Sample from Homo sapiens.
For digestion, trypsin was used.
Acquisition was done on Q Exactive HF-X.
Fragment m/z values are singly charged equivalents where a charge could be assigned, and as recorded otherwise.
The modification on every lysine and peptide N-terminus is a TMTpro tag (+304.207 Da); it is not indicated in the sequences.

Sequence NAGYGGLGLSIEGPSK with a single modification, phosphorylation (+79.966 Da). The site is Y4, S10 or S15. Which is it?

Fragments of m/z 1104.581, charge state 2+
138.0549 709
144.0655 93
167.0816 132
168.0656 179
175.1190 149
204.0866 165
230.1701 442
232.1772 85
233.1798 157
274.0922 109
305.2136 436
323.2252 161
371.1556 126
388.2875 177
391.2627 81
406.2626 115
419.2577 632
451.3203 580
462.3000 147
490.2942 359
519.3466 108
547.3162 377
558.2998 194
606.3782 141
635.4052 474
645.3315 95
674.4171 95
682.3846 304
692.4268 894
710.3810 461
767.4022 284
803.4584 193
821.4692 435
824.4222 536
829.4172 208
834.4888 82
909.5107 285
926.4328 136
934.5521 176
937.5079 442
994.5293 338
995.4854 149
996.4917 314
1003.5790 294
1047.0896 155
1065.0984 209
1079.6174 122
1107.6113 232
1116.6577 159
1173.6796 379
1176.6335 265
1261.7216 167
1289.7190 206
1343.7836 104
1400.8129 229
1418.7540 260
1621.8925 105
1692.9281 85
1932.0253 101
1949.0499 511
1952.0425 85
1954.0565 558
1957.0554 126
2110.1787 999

The modification resides on S10; written in full, NAGYGGLGLS[Phospho]IEGPSK. What is seen for y3 at 635.4052, y4 at 692.4268 and y5 at 821.4692 fits S10 and does not fit S15. A modification at S10 accounts for b4 at 710.3810, b6 at 824.4222 and b7 at 937.5079, whereas one at Y4 does not.

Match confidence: 99%
Identified fragments: y4 = 692.4268 | b1 = 419.2577 | y1 = 451.3203 | b6 = 824.4222 | y3 = 635.4052 | b4 = 710.3810 | b7 = 937.5079 | tag ion = 305.2136 | y5 = 821.4692 | y9-H3PO4 = 1173.6796 | b3 = 547.3162 | b2 = 490.2942 | b8 = 994.5293 | a4 = 682.3846 | y7-H3PO4 = 1003.5790 | a7 = 909.5107 | b5 = 767.4022 | b10-H3PO4 = 1176.6335 | b12-H3PO4 = 1418.7540 | b9 = 1107.6113 | y12-H3PO4 = 1400.8129 | b11-H3PO4 = 1289.7190 | y5-H2O = 803.4584 | y6 = 934.5521 | y8-H3PO4 = 1116.6577 | a2 = 462.3000 | int. EGPS = 371.1556 | a9 = 1079.6174 | y11-H3PO4 = 1343.7836 | y4-H2O = 674.4171 | a1 = 391.2627